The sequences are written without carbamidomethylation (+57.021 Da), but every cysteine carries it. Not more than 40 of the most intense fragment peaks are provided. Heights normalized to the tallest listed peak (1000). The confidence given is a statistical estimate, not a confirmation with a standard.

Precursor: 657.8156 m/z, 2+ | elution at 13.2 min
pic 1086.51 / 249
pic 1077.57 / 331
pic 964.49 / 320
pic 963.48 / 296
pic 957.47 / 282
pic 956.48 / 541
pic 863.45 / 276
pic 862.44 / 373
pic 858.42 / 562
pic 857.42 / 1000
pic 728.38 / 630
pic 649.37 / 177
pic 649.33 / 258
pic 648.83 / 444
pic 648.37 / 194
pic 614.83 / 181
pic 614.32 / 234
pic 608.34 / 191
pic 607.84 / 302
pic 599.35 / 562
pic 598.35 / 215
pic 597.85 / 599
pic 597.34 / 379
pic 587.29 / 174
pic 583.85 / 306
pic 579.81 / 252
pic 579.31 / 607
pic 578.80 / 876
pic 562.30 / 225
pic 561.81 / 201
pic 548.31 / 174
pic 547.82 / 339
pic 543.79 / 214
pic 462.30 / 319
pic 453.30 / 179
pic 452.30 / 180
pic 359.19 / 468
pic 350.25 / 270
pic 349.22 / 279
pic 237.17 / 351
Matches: {"SAAEVEEHLRSS": "99%"}
Mods: none
Calculated monoisotopic mass: 1313.6212 Da
Error: -3.4 ppm
Intensity explained: 47%
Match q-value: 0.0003
Source protein: Ketimine reductase mu-crystallin (CRYM, Q14894)
Location: 9-20
Peptide ends: one end was not made by the enzyme
Order taken from the database: A3-E4
Explained peaks: 349.22 -> y3 +RSS; 462.30 -> y4 +L; 599.35 -> y5 +H; 728.38 -> y6 +E; 857.42 -> y7 +E; 956.48 -> y8 +V; 578.80 -> y10^2 +AE; 614.32 -> y11^2 +A; 359.19 -> b4; 587.29 -> b6 +VE; 561.81 -> b10^2; 648.83 -> prec-18^2; 858.42 -> y7+i; 957.47 -> y8+i

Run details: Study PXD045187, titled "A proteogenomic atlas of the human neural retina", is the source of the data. The sample originates from Homo sapiens. Proteogenomic atlas of the healthy human neural retina, combining long-read RNA sequencing, whole-genome sequencing and shotgun proteomics to find novel transcript and protein isoforms. Neural retina from three donors without visual impairment was digested with several proteases to maximise coverage and searched against a custom database of predicted novel open reading frames. Retina homogenised, reduced/alkylated, in-solution digestion with trypsin, chymotrypsin or LysC+AspN; Evosep One C18 (30 samples/day), timsTOF Pro 2, positive mode dda-PASEF. The sample: material: neural retina; clinical group: healthy (no visual impairment). The protease used was chymotrypsin. These spectra were measured on timsTOF Pro 2. MS2 resolution: low (0.5 m/z tolerance).